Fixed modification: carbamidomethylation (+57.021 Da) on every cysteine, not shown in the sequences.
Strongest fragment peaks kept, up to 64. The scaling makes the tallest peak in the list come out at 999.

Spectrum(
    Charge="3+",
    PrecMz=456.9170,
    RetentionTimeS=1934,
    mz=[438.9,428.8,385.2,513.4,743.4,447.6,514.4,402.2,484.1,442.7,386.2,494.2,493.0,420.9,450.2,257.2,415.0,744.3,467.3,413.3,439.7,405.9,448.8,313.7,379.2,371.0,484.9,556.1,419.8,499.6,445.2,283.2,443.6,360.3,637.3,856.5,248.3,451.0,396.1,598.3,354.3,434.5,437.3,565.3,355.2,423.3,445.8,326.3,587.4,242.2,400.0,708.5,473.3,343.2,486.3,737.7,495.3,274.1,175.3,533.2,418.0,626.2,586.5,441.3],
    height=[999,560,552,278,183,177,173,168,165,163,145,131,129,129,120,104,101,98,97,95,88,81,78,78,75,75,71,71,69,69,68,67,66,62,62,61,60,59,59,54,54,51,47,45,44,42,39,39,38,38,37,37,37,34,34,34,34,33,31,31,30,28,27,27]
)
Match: EELLEEIQPLR
Estimated confidence: 99%
Other possibilities: n/a
PTMs: none; Molecular formula: C60H101N15O21; Calculated mass: 1367.7296 Da; Error: -0.3 ppm; Neutral mass: 1367.729 Da; Order taken from the database: P9-L10
What each peak is:
175.3  y1+
257.2  y4++
313.7  y5++
385.2  y3+
386.2  y3+ isotope
428.8  b7++
442.7  y7++
467.3  b4-H2O+
484.1  b8-H2O++
493.0  b8++
499.6  y8++
513.4  y4+
556.1  y9++
743.4  b6+
744.3  b6+ isotope
856.5  b7+

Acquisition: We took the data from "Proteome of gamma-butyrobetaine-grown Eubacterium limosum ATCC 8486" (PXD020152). This one is from Eubacterium limosum. Experimental condition: strain: ATCC 8486; genome: CP019962.1; material: cells; treatment: gamma-butyrobetaine as growth substrate; dose: 50 mM; medium: defined anaerobic low salt medium. Peptides were produced with trypsin as the protease. Instrument used: Orbitrap Fusion. Expect fragment mass errors of up to 0.5 m/z.